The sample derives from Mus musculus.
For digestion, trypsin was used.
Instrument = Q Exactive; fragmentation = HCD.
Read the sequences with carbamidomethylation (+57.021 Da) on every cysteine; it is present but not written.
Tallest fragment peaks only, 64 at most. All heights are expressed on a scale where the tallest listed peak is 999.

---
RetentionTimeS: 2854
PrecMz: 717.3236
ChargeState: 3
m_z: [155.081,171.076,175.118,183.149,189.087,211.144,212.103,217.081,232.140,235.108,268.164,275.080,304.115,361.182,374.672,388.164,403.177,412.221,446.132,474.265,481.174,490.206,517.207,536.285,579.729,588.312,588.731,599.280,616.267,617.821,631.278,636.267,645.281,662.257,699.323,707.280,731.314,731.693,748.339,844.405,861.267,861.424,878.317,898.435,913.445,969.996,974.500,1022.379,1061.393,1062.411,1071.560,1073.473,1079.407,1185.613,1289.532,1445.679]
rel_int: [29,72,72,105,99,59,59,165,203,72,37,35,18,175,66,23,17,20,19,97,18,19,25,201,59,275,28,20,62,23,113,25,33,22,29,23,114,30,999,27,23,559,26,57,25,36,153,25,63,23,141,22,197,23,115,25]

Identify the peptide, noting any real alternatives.
TDSCK(gg)GDSGGPLICNIEGR
Certainty: secure, 99%

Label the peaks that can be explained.
748.339: y6; 861.424: y7; 588.312: y5; 232.140: y2; 536.285: y9++; 1079.407: b10; 361.182: y3; 217.081: b2; 974.500: y8; 1071.560: y9; 1289.532: b12; 731.314: y6-NH3; 183.149: internal PL-CO; 189.087: a2; 474.265: y4; 175.118: y1; 374.672: y6++; 1061.393: b10-H2O; 579.729: b11-H2O++; 212.103: internal GGP; 211.144: internal PL; 268.164: internal GPL; 275.080: internal CN; 645.281: b12++; 155.081: internal GP; 588.731: b11++; 844.405: y7-NH3; 878.317: b7; 1022.379: b9; 517.207: internal CNIE; 636.267: b12-H2O++; 388.164: internal ICN; 1185.613: y11; 490.206: internal SCK(gg); 446.132: b4-H2O; 304.115: b3; 403.177: internal CK(gg)

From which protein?
Urokinase-type plasminogen activator (Plau, P06869), residues 371 to 389.

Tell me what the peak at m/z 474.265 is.
It is y4 at m/z 474.265: the last 4 residues (IEGR), charge 1+.